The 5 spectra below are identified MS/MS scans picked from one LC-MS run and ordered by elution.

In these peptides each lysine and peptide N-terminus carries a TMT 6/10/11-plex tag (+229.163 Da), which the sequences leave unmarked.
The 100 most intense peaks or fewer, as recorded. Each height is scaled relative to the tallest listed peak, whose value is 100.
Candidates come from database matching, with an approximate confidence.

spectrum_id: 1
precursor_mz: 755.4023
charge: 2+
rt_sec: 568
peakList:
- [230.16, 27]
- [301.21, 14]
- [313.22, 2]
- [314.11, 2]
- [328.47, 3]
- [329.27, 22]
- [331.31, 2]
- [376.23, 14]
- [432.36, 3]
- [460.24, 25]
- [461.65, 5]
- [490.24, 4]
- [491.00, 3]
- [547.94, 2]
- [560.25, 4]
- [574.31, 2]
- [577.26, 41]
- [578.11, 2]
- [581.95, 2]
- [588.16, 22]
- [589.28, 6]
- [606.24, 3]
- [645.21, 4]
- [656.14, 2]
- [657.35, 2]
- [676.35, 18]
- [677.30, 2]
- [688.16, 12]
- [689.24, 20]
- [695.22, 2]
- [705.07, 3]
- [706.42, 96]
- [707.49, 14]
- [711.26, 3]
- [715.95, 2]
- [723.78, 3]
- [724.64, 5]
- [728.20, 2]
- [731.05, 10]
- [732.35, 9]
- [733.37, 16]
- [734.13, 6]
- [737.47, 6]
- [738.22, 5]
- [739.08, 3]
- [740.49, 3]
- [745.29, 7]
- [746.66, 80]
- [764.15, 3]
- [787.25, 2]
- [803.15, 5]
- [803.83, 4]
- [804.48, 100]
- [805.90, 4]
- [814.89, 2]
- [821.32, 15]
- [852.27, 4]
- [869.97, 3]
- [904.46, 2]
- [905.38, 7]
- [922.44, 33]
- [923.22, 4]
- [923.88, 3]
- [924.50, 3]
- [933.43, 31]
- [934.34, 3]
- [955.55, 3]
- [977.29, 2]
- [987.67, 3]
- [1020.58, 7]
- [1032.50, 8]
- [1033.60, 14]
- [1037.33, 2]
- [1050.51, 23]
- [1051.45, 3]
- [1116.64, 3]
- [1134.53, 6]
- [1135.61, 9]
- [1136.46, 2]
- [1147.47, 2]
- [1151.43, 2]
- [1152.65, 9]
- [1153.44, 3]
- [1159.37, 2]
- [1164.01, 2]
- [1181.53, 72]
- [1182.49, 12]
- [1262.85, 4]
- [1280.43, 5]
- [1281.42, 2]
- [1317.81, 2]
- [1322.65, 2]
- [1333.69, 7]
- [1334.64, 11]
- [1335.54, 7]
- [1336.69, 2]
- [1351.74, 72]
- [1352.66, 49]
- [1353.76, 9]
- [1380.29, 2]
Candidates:
1) VMQTDESNK (99%)
Bond coverage: 8 of 8 | Protein: Biorientation of chromosomes in cell division protein 1-like 1 (BOD1L1, Q8NFC6) | Stretches of unproven order: none
Ions assigned: 301.21 (a1), 329.27 (b1), 376.23 (y1), 432.36 (a2), 460.24 (b2), 490.24 (y2), 577.26 (y3), 578.11 (y3 iso1), 588.16 (b3), 589.28 (b3 iso1), 689.24 (b4 or y4-NH3), 706.42 (y4), 707.49 (y4 iso1), 746.66 (parent-H2O++), 804.48 (b5), 821.32 (y5), 904.46 (y6-H2O), 922.44 (y6), 933.43 (b6), 934.34 (b6 iso1), 1020.58 (b7), 1032.50 (y7-H2O), 1033.60 (y7-NH3), 1050.51 (y7), 1051.45 (y7 iso1), 1134.53 (b8), 1181.53 (y8), 1182.49 (y8 iso1)

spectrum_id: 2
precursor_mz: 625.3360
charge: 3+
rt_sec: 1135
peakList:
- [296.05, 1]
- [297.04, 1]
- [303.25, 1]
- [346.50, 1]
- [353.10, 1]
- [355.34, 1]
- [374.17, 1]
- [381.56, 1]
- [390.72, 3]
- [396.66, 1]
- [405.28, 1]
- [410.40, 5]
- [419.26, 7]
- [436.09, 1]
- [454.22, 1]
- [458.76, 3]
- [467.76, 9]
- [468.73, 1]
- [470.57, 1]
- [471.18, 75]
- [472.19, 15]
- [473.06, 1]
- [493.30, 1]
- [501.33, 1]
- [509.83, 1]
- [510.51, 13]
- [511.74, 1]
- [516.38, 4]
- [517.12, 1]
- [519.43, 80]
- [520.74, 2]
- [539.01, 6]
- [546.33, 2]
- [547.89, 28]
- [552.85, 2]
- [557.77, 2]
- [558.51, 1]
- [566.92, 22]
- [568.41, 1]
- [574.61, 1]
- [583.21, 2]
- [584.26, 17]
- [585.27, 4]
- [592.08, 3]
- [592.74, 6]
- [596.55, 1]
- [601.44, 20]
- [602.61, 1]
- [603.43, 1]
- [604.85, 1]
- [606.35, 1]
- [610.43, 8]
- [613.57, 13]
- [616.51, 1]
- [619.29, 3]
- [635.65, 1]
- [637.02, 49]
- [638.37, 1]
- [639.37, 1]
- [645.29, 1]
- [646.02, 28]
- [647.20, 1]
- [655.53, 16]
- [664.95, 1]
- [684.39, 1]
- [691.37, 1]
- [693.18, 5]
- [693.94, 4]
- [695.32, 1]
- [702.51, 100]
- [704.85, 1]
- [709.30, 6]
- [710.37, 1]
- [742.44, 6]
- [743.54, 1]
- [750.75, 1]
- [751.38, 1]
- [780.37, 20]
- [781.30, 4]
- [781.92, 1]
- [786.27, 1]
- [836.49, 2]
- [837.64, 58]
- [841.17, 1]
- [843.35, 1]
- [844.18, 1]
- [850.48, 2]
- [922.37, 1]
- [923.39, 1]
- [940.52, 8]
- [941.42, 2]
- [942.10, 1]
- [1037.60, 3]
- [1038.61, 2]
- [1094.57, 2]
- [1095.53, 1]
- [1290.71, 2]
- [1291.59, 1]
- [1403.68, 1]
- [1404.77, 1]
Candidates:
1) ASGTYAGPPTSALPAQR (99%)
Bond coverage: 10 of 16 | Protein: Transcription factor Gibbin (AHDC1, Q5TGY3) | Stretches of unproven order: A1-T4, P14-R17
Ions assigned: 458.76 (b8-H2O++), 467.76 (b8++), 471.18 (y4), 472.19 (y4 iso1), 510.51 (y10-H2O++), 516.38 (b9++), 519.43 (y10++), 539.01 (y11-H2O++), 546.33 (b4), 547.89 (y11++), 566.92 (b10++), 584.26 (y5), 585.27 (y5 iso1), 601.44 (b11-H2O++), 610.43 (b11++), 637.02 (b12-H2O++), 646.02 (b12++), 655.53 (y6), 702.51 (b13++), 709.30 (b5), 710.37 (b5 iso1), 742.44 (y7), 743.54 (y7 iso1), 780.37 (b6), 781.30 (b6 iso1), 837.64 (b7), 940.52 (y9), 941.42 (y9 iso1), 1037.60 (y10), 1038.61 (y10 iso1), 1094.57 (y11), 1095.53 (y11 iso1)

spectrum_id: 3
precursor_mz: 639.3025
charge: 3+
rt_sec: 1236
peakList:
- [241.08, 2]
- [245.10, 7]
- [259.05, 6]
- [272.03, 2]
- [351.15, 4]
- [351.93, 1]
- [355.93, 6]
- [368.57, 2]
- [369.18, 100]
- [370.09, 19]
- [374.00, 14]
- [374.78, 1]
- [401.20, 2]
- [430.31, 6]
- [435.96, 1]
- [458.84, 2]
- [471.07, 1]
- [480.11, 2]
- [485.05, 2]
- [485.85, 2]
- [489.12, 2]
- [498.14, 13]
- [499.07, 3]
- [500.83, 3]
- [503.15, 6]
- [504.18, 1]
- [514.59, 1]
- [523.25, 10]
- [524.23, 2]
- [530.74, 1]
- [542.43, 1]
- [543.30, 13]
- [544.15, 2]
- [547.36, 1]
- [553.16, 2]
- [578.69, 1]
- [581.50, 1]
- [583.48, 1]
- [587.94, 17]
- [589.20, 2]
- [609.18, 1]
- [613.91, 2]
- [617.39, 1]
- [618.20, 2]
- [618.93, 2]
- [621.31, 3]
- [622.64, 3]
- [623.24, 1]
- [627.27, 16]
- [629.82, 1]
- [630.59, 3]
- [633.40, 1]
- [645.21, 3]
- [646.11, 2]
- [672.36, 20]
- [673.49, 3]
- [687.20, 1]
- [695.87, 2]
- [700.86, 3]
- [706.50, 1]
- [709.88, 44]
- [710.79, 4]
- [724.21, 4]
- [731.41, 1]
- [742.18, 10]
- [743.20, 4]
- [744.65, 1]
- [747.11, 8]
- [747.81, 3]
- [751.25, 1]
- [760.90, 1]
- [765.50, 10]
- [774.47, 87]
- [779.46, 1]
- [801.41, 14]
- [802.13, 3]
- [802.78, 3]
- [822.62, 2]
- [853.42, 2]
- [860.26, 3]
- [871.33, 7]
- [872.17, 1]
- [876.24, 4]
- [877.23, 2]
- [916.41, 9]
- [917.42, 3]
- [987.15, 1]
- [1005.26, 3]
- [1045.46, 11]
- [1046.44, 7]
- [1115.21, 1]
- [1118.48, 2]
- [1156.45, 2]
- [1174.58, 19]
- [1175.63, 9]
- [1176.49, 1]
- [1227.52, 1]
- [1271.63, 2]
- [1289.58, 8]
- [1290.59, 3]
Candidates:
1) SILEEDEEDEEPPR (99%)
Bond coverage: 10 of 13 | Protein: PWWP domain-containing DNA repair factor 3A (PWWP3A, Q2TAK8) | Stretches of unproven order: S1-I2, P12-R14
Ions assigned: 351.15 (y3-H2O), 369.18 (y3), 370.09 (y3 iso1), 430.31 (b2), 498.14 (y4), 499.07 (y4 iso1), 500.83 (y8++), 523.25 (b7++), 543.30 (b3), 544.15 (b3 iso1), 587.94 (b8++), 622.64 (y10++), 627.27 (y5), 645.21 (b9++), 672.36 (b4), 673.49 (b4 iso1), 700.86 (b10-H2O++), 709.88 (b10++), 724.21 (y6-H2O), 742.18 (y6), 743.20 (y6 iso1), 765.50 (b11-H2O++), 774.47 (b11++), 801.41 (b5), 916.41 (b6), 917.42 (b6 iso1), 1045.46 (b7), 1046.44 (b7 iso1), 1174.58 (b8), 1175.63 (b8 iso1), 1289.58 (b9), 1290.59 (b9 iso1)

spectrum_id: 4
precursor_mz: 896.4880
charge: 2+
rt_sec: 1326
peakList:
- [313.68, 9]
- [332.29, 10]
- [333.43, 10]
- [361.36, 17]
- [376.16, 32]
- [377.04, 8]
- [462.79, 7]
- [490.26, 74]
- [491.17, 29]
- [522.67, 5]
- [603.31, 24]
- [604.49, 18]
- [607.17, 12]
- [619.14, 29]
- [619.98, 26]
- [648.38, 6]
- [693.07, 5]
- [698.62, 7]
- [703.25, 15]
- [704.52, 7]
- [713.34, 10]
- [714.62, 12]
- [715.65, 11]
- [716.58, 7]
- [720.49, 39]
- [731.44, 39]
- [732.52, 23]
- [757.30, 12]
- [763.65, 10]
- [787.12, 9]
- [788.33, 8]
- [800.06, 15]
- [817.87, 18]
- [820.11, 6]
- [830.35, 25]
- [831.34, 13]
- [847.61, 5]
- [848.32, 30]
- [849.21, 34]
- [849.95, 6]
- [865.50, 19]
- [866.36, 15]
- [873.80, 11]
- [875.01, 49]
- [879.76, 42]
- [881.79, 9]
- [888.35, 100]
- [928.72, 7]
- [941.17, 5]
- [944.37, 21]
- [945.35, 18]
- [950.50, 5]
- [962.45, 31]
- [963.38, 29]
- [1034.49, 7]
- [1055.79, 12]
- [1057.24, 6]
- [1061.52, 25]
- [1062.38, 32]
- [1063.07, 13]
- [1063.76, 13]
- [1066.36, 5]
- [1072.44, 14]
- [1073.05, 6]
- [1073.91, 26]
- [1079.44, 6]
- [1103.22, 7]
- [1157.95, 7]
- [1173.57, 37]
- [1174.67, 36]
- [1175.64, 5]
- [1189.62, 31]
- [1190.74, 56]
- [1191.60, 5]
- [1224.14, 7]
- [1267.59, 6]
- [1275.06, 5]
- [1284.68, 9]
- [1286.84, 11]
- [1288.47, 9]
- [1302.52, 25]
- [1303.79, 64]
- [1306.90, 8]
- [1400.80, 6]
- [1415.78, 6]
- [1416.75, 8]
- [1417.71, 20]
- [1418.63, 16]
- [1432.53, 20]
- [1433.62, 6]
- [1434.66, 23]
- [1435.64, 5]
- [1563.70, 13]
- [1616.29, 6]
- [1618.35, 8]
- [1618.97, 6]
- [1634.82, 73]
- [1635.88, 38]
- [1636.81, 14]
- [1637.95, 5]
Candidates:
1) MEETQNVQLNK (99%)
Bond coverage: 8 of 10 | Protein: Vacuolar protein sorting-associated protein 37B (VPS37B, Q9H9H4) | Stretches of unproven order: L9-N10
Ions assigned: 361.36 (b1), 376.16 (y1), 377.04 (y1 iso1), 490.26 (y2 or b2), 603.31 (y3), 619.14 (b3), 713.34 (y4-H2O), 720.49 (b4), 731.44 (y4), 732.52 (y4 iso1), 830.35 (y5 or b5-H2O), 848.32 (b5), 888.35 (parent-NH3++), 944.37 (b6-H2O or y6), 962.45 (b6), 1061.52 (b7), 1072.44 (y7), 1173.57 (y8), 1189.62 (b8), 1284.68 (b9-H2O or y9-H2O), 1302.52 (b9 or y9), 1416.75 (b10)

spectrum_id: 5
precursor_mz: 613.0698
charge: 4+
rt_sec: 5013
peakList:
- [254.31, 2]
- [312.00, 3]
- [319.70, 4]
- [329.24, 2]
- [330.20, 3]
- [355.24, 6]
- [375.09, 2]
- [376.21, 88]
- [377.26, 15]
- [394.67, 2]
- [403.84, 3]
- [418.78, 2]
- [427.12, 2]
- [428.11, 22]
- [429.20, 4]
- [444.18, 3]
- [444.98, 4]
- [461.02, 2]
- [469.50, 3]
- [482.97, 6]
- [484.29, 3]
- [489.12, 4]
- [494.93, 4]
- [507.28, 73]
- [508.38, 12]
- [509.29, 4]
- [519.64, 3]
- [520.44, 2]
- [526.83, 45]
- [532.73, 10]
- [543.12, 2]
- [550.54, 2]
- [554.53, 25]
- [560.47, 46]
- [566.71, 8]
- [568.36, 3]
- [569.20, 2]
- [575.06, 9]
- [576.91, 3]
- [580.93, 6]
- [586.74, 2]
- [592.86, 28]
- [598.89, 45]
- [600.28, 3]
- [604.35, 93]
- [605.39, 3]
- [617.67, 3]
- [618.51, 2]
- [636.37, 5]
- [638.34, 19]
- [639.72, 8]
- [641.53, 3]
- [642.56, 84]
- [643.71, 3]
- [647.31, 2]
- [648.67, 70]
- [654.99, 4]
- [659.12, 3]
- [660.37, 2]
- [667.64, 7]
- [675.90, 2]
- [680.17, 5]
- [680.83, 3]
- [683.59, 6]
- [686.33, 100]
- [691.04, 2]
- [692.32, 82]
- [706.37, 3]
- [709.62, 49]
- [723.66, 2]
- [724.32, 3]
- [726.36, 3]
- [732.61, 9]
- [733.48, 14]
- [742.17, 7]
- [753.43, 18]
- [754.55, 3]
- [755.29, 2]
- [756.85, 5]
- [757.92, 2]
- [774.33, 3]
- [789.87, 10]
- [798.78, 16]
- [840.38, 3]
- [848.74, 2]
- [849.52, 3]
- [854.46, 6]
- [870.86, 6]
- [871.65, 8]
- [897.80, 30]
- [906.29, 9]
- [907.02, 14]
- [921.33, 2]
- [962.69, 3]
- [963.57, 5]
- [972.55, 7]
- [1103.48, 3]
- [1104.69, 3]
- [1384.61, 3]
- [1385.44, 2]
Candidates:
1) VVPPSPMTDPTMLTDMMK (99%)
Bond coverage: 10 of 17 | Protein: ER membrane protein complex subunit 3 (EMC3, Q9P0I2) | Stretches of unproven order: V2-S5, P6-M7, P10-L13
Ions assigned: 329.24 (b1), 376.21 (y1), 377.26 (y1 iso1), 428.11 (b2 or y5++), 507.28 (y2), 508.38 (y2 iso1), 604.35 (b4-H2O), 605.39 (b4-H2O iso1), 638.34 (y3), 639.72 (y9-H2O++), 648.67 (y9++), 706.37 (y10++), 709.62 (b5), 753.43 (y4), 754.55 (y4 iso1), 756.85 (y11++), 789.87 (b13-H2O++ or b13-NH3++), 798.78 (b13++), 854.46 (y5), 870.86 (y13++), 897.80 (b15-H2O++), 906.29 (b15++ or y14-NH3++)

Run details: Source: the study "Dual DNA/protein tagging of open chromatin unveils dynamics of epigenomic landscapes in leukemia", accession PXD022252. The sample analysed here came from Homo sapiens. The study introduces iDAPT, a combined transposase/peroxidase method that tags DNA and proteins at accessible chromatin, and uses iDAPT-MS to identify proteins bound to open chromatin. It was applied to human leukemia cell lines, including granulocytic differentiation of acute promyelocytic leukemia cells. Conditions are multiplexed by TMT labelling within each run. Proteolysis: trypsin. Fragmentation: CID; instrument: LTQ Orbitrap. Expect fragment mass errors of up to 0.5 m/z.